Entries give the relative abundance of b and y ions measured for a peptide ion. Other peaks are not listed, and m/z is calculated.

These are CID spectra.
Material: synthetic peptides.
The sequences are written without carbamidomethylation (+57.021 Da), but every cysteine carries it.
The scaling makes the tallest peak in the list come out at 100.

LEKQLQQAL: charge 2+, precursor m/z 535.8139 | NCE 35
• 203.14/15.7% (y2)
• 243.13/27.3% (b2)
• 250.15/0.1% (b4++)
• 331.20/28.0% (y3)
• 371.23/9.7% (b3)
• 414.75/13.0% (y7++)
• 434.75/29.8% (b7++)
• 459.26/30.9% (y4)
• 470.27/100.0% (b8++)
• 479.27/5.3% (y8++)
• 499.29/18.1% (b4)
• 572.34/7.5% (y5)
• 612.37/55.8% (b5)
• 700.40/14.7% (y6)
• 740.43/61.2% (b6)
• 828.49/51.1% (y7)
• 868.49/28.5% (b7)
• 939.53/8.8% (b8)
• 957.54/4.1% (y8)

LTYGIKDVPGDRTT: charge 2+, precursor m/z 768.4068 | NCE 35
• 215.14/0.1% (b2)
• 221.11/0.4% (y2)
• 373.20/0.4% (y7++)
• 377.21/17.1% (y3)
• 378.20/2.2% (b3)
• 396.22/0.6% (b7++)
• 435.22/10.3% (b4)
• 492.24/1.8% (y4)
• 494.76/5.9% (y9++)
• 548.31/7.5% (b5)
• 549.26/6.7% (y5)
• 551.30/3.4% (y10++)
• 579.81/7.7% (y11++)
• 580.30/7.7% (b11++)
• 646.32/100.0% (y6)
• 658.35/11.7% (b12++)
• 661.34/43.6% (y12++)
• 676.40/11.4% (b6)
• 708.88/13.6% (b13++)
• 711.86/9.7% (y13++)
• 745.38/68.5% (y7)
• 791.43/26.1% (b7)
• 860.41/54.4% (y8)
• 890.50/37.8% (b8)
• 987.55/1.4% (b9)
• 988.51/52.4% (y9)
• 1044.57/0.8% (b10)
• 1101.59/6.2% (y10)
• 1158.61/10.5% (y11)
• 1159.60/16.4% (b11)
• 1315.70/0.1% (b12)
• 1321.67/5.0% (y12)
• 1416.75/0.1% (b13)
• 1422.72/0.2% (y13)

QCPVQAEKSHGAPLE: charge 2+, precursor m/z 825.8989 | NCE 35
• 261.14/2.3% (y2)
• 289.10/9.8% (b2)
• 358.20/100.0% (y3)
• 386.15/1.5% (b3)
• 429.23/8.4% (y4)
• 471.23/1.0% (b8++)
• 485.22/7.0% (b4)
• 486.26/13.8% (y5)
• 519.76/1.1% (y10++)
• 583.27/4.4% (b10++)
• 583.79/4.4% (y11++)
• 613.28/4.3% (b5)
• 623.31/16.6% (y6)
• 633.33/1.8% (y12++)
• 647.30/11.1% (b12++)
• 681.85/81.6% (y13++)
• 684.31/4.7% (b6)
• 710.35/22.8% (y7)
• 761.87/23.0% (y14++)
• 813.36/6.4% (b7)
• 838.44/23.0% (y8)
• 941.45/5.7% (b8)
• 967.48/19.7% (y9)
• 1028.48/1.0% (b9)
• 1038.52/28.8% (y10)
• 1165.54/21.9% (b10)
• 1166.58/16.1% (y11)
• 1222.56/6.2% (b11)
• 1293.60/42.3% (b12)
• 1362.70/52.1% (y13)
• 1522.73/0.7% (y14)

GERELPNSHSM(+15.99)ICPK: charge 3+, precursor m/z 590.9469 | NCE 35
• 172.09/0.6% (b3++)
• 187.07/3.3% (b2)
• 236.61/2.0% (b4++)
• 244.17/12.8% (y2)
• 259.14/2.5% (y4++)
• 293.15/0.2% (b5++)
• 341.68/3.6% (b6++)
• 343.17/4.3% (b3)
• 376.18/6.5% (y6++)
• 404.20/11.9% (y3)
• 442.22/5.8% (b8++)
• 444.71/15.7% (y7++)
• 472.22/12.3% (b4)
• 488.22/19.6% (y8++)
• 510.75/34.1% (b9++)
• 517.28/100.0% (y4)
• 545.24/17.1% (y9++)
• 554.26/37.5% (b10++)
• 585.30/76.5% (b5)
• 627.78/13.3% (b11++)
• 650.31/7.0% (y11++)
• 664.32/57.0% (y5)
• 682.35/5.1% (b6)
• 684.32/14.4% (b12++)
• 714.83/2.6% (y12++)
• 751.35/45.6% (y6)
• 764.34/31.8% (b13++)
• 796.39/15.8% (b7)
• 812.86/5.8% (b14++)
• 857.41/1.6% (y14++)
• 883.43/18.2% (b8)
• 888.41/6.8% (y7)
• 975.44/3.0% (y8)
• 1020.49/2.6% (b9)
• 1089.48/1.6% (y9)
• 1107.52/1.5% (b10)
• 1254.55/0.2% (b11)
• 1527.67/0.2% (b13)

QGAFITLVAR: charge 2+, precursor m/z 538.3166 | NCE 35
• 175.12/6.8% (y1)
• 186.09/4.5% (b2)
• 246.16/24.3% (y2)
• 257.12/9.2% (b3)
• 280.18/0.3% (y5++)
• 345.22/27.4% (y3)
• 404.19/10.3% (b4)
• 410.26/4.3% (y7++)
• 445.78/10.9% (y8++)
• 458.31/24.0% (y4)
• 474.29/8.9% (y9++)
• 517.28/8.4% (b5)
• 559.36/100.0% (y5)
• 618.32/5.3% (b6)
• 672.44/37.1% (y6)
• 731.41/3.2% (b7)
• 819.51/27.3% (y7)
• 830.48/6.1% (b8)
• 890.55/10.9% (y8)
• 901.51/3.9% (b9)
• 947.57/10.0% (y9)

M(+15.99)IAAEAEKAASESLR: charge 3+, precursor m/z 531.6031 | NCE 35
• 175.12/2.1% (y1)
• 188.12/0.4% (y3++)
• 261.13/8.7% (b2)
• 288.20/1.8% (y2)
• 296.16/1.2% (y5++)
• 332.16/5.6% (b3)
• 367.20/2.9% (y7++)
• 375.24/3.9% (y3)
• 403.20/4.1% (b4)
• 430.71/23.1% (b8++)
• 431.24/23.1% (y8++)
• 466.23/4.6% (b9++)
• 495.76/6.7% (y9++)
• 501.75/11.2% (b10++)
• 504.28/10.8% (y4)
• 545.27/2.5% (b11++)
• 591.31/9.4% (y5)
• 595.80/7.0% (y11++)
• 603.28/1.5% (b6)
• 609.79/1.3% (b12++)
• 631.32/26.0% (y12++)
• 653.30/2.3% (b13++)
• 662.35/6.1% (y6)
• 666.84/100.0% (y13++)
• 709.85/1.0% (b14++)
• 723.38/6.8% (y14++)
• 732.32/6.8% (b7)
• 733.38/8.3% (y7)
• 860.42/6.0% (b8)
• 861.48/10.6% (y8)
• 931.46/1.3% (b9)
• 990.52/0.1% (y9)
• 1002.49/0.1% (b10)
• 1061.56/0.1% (y10)
• 1190.60/0.1% (y11)
• 1261.64/0.1% (y12)

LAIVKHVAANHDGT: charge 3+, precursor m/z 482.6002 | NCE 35
• 177.09/0.2% (y2)
• 185.13/9.5% (b2)
• 215.09/0.1% (y4++)
• 263.19/0.1% (b5++)
• 292.11/0.4% (y3)
• 298.21/2.3% (b3)
• 307.63/0.4% (y6++)
• 331.72/1.5% (b6++)
• 343.15/0.9% (y7++)
• 381.26/12.1% (b7++)
• 392.68/6.6% (y8++)
• 397.28/2.3% (b4)
• 416.77/7.6% (b8++)
• 429.17/1.9% (y4)
• 452.29/4.7% (b9++)
• 461.21/15.6% (y9++)
• 509.31/1.8% (b10++)
• 525.26/8.5% (y10++)
• 525.38/8.5% (b5)
• 543.22/7.0% (y5)
• 574.79/29.3% (y11++)
• 577.84/10.0% (b11++)
• 614.25/11.8% (y6)
• 631.34/100.0% (y12++)
• 635.36/4.9% (b12++)
• 662.43/2.2% (b6)
• 663.87/5.7% (b13++)
• 666.85/32.1% (y13++)
• 685.29/14.4% (y7)
• 761.50/0.9% (b7)
• 784.36/1.4% (y8)
• 832.54/0.4% (b8)
• 903.58/0.4% (b9)
• 921.42/1.9% (y9)
• 1049.51/0.1% (y10)